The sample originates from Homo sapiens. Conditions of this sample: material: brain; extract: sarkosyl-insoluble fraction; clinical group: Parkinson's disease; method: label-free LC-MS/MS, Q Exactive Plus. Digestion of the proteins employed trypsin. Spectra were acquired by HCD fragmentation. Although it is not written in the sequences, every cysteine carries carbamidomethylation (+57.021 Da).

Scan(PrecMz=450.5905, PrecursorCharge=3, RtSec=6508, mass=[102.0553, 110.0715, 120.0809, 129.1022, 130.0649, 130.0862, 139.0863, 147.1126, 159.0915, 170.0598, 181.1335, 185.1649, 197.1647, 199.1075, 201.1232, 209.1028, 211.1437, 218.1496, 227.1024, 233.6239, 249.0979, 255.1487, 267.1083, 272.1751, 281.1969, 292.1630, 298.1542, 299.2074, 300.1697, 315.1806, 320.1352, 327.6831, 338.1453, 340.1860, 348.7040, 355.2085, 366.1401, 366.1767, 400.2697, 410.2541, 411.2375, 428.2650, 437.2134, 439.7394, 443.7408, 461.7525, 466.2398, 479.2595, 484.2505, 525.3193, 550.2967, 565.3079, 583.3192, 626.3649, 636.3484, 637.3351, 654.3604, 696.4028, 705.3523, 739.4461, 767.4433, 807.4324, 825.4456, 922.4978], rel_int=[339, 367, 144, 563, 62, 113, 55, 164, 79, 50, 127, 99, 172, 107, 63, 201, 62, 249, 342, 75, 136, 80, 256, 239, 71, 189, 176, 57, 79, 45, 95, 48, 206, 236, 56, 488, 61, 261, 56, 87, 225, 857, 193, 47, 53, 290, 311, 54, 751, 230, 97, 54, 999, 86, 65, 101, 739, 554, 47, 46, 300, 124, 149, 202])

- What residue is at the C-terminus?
  K, that is, lysine.

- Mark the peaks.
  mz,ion
147.1126,y1 +K
218.1496,y2 +A
355.2085,y3 +H
484.2505,y4 +E
583.3192,y5 +V
292.1630,y5 2+
696.4028,y6 +L
348.7040,y6 2+
825.4456,y7 +E
922.4978,y8 +P
461.7525,y8 2+
315.1806,b2 +KW
428.2650,b3 +L
525.3193,b4 +P
654.3604,b5 +E
327.6831,b5 2+
767.4433,b6 +L
129.1022,y1-H2O
130.0862,y1-NH3
201.1232,y2-NH3
466.2398,y4-H2O
233.6239,y4-H2O 2+
565.3079,y5-H2O
807.4324,y7-H2O
298.1542,b2-NH3
410.2541,b3-H2O
411.2375,b3-NH3
636.3484,b5-H2O
637.3351,b5-NH3
400.2697,a3
626.3649,a5
739.4461,a6
199.1075,int. PE-CO
209.1028,int. HA
211.1437,int. LP
227.1024,int. PE
249.0979,int. EH-H2O
267.1083,int. EH
272.1751,int. WL-CO
300.1697,int. WL
320.1352,int. EHA-H2O
338.1453,int. EHA
340.1860,int. LPE
366.1767,int. VEH
437.2134,int. VEHA
479.2595,int. LVEH
705.3523,int. PELVEH
102.0553,imm(E)
110.0715,imm(H)
159.0915,imm(W)

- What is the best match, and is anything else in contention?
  {"KWLPELVEHAK": 0.99}